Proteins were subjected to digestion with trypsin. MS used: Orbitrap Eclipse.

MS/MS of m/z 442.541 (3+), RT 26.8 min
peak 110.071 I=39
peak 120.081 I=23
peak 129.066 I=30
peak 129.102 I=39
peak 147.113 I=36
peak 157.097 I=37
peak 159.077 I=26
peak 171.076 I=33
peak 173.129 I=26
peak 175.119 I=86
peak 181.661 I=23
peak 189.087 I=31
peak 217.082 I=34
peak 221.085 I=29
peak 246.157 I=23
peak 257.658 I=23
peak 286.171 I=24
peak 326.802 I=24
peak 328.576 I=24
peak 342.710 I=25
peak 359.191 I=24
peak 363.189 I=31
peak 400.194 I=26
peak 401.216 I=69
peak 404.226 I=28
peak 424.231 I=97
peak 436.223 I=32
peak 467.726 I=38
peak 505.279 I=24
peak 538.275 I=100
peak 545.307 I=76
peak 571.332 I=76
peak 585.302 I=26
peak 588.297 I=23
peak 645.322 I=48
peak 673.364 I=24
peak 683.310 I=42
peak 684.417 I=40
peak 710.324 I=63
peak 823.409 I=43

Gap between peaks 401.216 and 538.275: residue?
The spacing of 137.059 matches histidine (H), whose residue mass is 137.059.

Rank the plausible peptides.
TDSAQLGDHPER
Confidence: very strong
Competing matches: -

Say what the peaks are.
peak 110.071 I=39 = immonium H
peak 120.081 I=23 = ?
peak 129.066 I=30 = ?
peak 129.102 I=39 = ?
peak 147.113 I=36 = ?
peak 157.097 I=37 = ?
peak 159.077 I=26 = ?
peak 171.076 I=33 = ?
peak 173.129 I=26 = ?
peak 175.119 I=86 = y1
peak 181.661 I=23 = ?
peak 189.087 I=31 = a2
peak 217.082 I=34 = b2
peak 221.085 I=29 = ?
peak 246.157 I=23 = ?
peak 257.658 I=23 = ?
peak 286.171 I=24 = ?
peak 326.802 I=24 = ?
peak 328.576 I=24 = ?
peak 342.710 I=25 = ?
peak 359.191 I=24 = ?
peak 363.189 I=31 = ?
peak 400.194 I=26 = ?
peak 401.216 I=69 = y3
peak 404.226 I=28 = ?
peak 424.231 I=97 = ?
peak 436.223 I=32 = ?
peak 467.726 I=38 = y8-NH3++
peak 505.279 I=24 = ?
peak 538.275 I=100 = y4
peak 545.307 I=76 = ?
peak 571.332 I=76 = ?
peak 585.302 I=26 = ?
peak 588.297 I=23 = ?
peak 645.322 I=48 = ?
peak 673.364 I=24 = ?
peak 683.310 I=42 = ?
peak 684.417 I=40 = ?
peak 710.324 I=63 = y6
peak 823.409 I=43 = y7

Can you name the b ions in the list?
b2.

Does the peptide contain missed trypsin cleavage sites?
No.

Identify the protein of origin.
Probable methylmalonyl-CoA mutase small subunit (mutA, P9WJK7), residues 32 to 43.

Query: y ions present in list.
y1, y3, y4, y6 and y7.